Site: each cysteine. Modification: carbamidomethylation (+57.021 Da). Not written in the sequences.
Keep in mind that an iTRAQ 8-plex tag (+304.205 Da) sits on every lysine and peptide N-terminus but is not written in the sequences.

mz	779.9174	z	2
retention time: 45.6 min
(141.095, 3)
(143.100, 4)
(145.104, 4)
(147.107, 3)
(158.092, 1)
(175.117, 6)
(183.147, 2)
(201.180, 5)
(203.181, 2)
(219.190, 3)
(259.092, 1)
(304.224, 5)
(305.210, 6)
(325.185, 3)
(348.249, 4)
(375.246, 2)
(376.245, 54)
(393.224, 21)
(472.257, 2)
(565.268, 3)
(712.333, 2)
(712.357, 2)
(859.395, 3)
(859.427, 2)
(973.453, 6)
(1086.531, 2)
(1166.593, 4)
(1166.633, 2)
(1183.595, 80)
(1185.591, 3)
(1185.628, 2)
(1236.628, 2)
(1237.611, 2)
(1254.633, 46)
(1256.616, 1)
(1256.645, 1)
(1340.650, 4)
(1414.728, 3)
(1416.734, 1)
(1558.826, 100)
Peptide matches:
1. APLNFFGN[Deamidated]AFR	99%
Modifications: deamidation on N8; Chemical formula: C67[13C]7H107N18[15N]O18; Mass error: -2.8 ppm; Matched intensity: 73%; Cleavages seen: 8 of 10; Neutral mass: 1557.820 Da; Order not shown by the fragments: G7-N8, A9-F10
Fragment matches:
(141.095, 3) unassigned
(143.100, 4) unassigned
(145.104, 4) unassigned
(147.107, 3) unassigned
(158.092, 1) y1-NH3
(175.117, 6) y1
(183.147, 2) unassigned
(201.180, 5) unassigned
(203.181, 2) unassigned
(219.190, 3) unassigned
(259.092, 1) unassigned
(304.224, 5) unassigned
(305.210, 6) whole tag
(325.185, 3) internal PLN
(348.249, 4) a1
(375.246, 2) unassigned
(376.245, 54) b1
(393.224, 21) y3
(472.257, 2) unassigned
(565.268, 3) y5
(712.333, 2) y6
(712.357, 2) unassigned
(859.395, 3) y7
(859.427, 2) unassigned
(973.453, 6) y8
(1086.531, 2) y9
(1166.593, 4) unassigned
(1166.633, 2) b8
(1183.595, 80) y10
(1185.591, 3) unassigned
(1185.628, 2) unassigned
(1236.628, 2) unassigned
(1237.611, 2) unassigned
(1254.633, 46) unassigned
(1256.616, 1) unassigned
(1256.645, 1) unassigned
(1340.650, 4) unassigned
(1414.728, 3) unassigned
(1416.734, 1) unassigned
(1558.826, 100) prec

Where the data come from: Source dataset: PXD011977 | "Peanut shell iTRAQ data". The sample under study is from Arachis hypogaea. Sample conditions: run type: fraction series; material: shell; extract: high-pH reversed-phase peptide fraction; itraq channels: mixed treatment conditions. Digestion: trypsin. MS instrument: TripleTOF 5600.